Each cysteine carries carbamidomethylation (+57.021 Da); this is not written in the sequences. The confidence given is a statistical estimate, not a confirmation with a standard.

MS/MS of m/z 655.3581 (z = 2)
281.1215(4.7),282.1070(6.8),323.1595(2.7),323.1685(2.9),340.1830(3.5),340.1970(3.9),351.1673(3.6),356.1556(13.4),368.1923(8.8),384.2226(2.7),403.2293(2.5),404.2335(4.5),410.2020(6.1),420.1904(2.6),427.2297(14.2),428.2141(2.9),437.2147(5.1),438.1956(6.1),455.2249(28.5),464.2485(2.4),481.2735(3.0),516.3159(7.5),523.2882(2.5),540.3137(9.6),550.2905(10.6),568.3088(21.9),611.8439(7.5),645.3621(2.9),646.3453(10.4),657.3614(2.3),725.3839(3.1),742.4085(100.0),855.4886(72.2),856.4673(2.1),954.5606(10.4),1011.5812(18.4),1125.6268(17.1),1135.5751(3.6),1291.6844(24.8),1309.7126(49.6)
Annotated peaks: 281.1215: b(3)-H2O | 282.1070: b(3)-NH3 | 356.1556: b(4) | 368.1923: internal PNGV | 384.2226: internal NGVL | 403.2293: y(3) | 427.2297: a(5) | 437.2147: b(5)-H2O | 438.1956: b(5)-NH3 | 455.2249: b(5) | 481.2735: internal PNGVL | 516.3159: y(4) | 540.3137: a(6) | 568.3088: b(6) | 611.8439: y(11)^2+ | 645.3621: y(5) | 725.3839: y(6)-NH3 | 742.4085: y(6) | 855.4886: y(7) | 954.5606: y(8) | 1011.5812: y(9) | 1125.6268: y(10) | 1309.7126: precursor
Candidates, best first:
1. SPNGVLPEIVER	high, 99%
Formula: C57H96N16O19; Calculated mass: 1308.7038 Da; Bonds covered: 9 of 11; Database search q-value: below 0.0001; Protein: CTP synthase (pyrG, B8GW64); Protein positions: 499-510; Precursor neutral mass: 1308.702 Da

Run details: Derived from Caulobacter vibrioides NA1000. Conditions of this sample: strain: NA1000; material: whole cells. Digestion was done with trypsin. Spectra were acquired on timsTOF Pro.